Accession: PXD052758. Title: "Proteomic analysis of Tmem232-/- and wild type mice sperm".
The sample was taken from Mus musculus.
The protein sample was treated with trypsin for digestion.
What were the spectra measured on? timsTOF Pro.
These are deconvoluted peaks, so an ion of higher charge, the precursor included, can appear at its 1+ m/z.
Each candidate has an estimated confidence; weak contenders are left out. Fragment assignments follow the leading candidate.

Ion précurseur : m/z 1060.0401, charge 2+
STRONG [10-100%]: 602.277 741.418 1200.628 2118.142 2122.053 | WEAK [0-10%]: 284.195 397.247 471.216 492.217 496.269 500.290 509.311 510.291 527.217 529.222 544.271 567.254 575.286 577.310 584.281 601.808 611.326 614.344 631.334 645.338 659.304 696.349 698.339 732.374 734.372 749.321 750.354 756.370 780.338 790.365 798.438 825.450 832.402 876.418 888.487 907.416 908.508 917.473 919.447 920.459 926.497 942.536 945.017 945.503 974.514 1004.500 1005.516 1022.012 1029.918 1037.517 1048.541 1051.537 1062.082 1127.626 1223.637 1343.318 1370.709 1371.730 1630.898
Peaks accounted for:
ion	m/z
y10+	1200.628
b6+	602.277
y8+	1004.500
precursor-NH3++	1051.537
y12+	1370.709
b9+	919.447
y14+	1630.898
First choice: SSGEQLFGLPVTDYEVLHK 60%